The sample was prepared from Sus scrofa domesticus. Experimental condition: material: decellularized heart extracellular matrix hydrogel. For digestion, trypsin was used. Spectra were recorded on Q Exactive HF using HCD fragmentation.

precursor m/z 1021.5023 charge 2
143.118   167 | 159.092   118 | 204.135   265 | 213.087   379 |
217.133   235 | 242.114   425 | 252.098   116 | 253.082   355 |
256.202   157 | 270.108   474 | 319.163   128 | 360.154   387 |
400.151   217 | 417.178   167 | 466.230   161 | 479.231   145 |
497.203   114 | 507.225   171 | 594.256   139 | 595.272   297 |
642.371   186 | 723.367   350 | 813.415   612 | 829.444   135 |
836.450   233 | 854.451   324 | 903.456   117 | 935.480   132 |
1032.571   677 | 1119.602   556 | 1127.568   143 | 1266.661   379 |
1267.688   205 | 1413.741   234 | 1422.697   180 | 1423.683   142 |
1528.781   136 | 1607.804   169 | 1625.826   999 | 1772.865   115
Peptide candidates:
#1 (cam)-DPFPDFFSPVLKEFDGK, moderate, 70%
#2 D(cam)PFPDFFSPVLKEFDGK, very low, 15%
Observed mass: 2040.990 Da
What each peak is (first sequence): 204.14 = y2+, 213.09 = internal-PD, 242.11 = a2+, 252.10 = b2-H2O+, 270.11 = b2+, 319.16 = y3+, 360.15 = internal-FPD, 417.18 = b3+, 466.23 = y4+, 479.23 = internal-FFSP, 497.20 = internal-DFFS, 507.23 = internal-FPDF, 594.26 = internal-PDFFS, 595.27 = y5+, 723.37 = y6+, 813.42 = y14++, 836.45 = y7+, 935.48 = y16++, 1032.57 = y9+, 1119.60 = y10+, 1266.66 = y11+, 1413.74 = y12+, 1528.78 = y13+, 1607.80 = y14-H2O+, 1625.83 = y14+